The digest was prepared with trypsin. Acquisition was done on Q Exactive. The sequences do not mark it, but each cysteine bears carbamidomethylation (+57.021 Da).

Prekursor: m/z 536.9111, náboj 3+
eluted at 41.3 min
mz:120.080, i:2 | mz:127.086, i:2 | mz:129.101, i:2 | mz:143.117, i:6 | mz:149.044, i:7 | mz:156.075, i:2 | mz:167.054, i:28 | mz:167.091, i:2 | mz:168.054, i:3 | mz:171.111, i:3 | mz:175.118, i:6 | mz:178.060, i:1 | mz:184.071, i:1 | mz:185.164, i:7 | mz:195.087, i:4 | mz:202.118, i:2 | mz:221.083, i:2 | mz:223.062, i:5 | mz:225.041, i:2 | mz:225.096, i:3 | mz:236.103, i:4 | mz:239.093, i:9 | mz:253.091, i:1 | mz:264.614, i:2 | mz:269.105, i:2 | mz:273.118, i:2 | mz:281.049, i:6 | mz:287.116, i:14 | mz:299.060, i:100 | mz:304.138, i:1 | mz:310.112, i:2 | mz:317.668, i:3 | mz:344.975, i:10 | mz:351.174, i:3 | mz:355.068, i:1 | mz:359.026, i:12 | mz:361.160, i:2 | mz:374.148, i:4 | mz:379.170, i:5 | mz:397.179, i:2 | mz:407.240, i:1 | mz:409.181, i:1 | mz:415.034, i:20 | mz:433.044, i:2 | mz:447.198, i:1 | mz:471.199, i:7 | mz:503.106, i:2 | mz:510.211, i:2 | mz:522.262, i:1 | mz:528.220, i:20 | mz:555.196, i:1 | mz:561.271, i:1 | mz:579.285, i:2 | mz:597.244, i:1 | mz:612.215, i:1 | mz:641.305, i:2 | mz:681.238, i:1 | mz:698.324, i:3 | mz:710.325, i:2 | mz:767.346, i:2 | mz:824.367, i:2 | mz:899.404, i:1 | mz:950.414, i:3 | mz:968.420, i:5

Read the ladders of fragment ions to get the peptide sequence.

A precursor at m/z 536.9111 with charge 3+ means a neutral mass of 1607.711 Da.

y ions: C-terminus first, starting mass water plus a proton (19.018):
y2 287.116: +268.098 = maybe H + M; order not shown
y3 374.148: +87.032 = S
y4 471.199: +97.051 = P
y5 528.220: +57.021 = G
y6 641.305: +113.085 = L/I
y7 698.324: +57.019 = G
y(n) 899.404: +201.080 = maybe N + S; order not shown
The whole peptide (MH+) lies 709.31 above the last y ion, matching residues not identified by this step

In the b series, reading runs from the N-terminus and begins at a proton (1.007):
b(n) 407.240: +406.233 = residues not identified by this step
b(n) 522.262: +115.022 = D
b(n) 579.285: +57.023 = G
b(n) 710.325: +131.040 = M
b(n) 767.346: +57.021 = G
b(n) 824.367: +57.021 = G
b(n) 968.420: +144.053 = maybe G + S; order not shown

Between the cleavages of b 824.367 and y 698.324, by the precursor mass: 87.04 = S

Reading, N- to C-terminus: <gap 406.233>DGMGGSGLGPS<gap 268.098> (unresolved stretches are given as masses). I and L are not distinguished.

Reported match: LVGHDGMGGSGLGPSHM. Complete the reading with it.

The gap of 406.233 is LVGH, calculated 406.233.
The gap of 268.098 is HM, calculated 268.099.
The whole peptide comes to 1607.718 Da, against 1607.711 measured.

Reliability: almost certain
Assignments: 287.116 y(2); 374.148 y(3); 471.199 y(4); 236.103 y(4)^2; 528.220 y(5); 264.614 y(5)^2; 641.305 y(6); 698.324 y(7); 899.404 y(10); 407.240 b(4); 522.262 b(5); 579.285 b(6); 710.325 b(7); 767.346 b(8); 824.367 b(9); 968.420 b(11); 269.105 y(2)-H2O; 510.211 y(5)-H2O; 561.271 b(6)-H2O; 447.198 b(10)-H2O^2; 950.414 b(11)-H2O; 185.164 a(2); 310.112 int(GHD); 379.170 int(GPSH); 409.181 int(VGHD)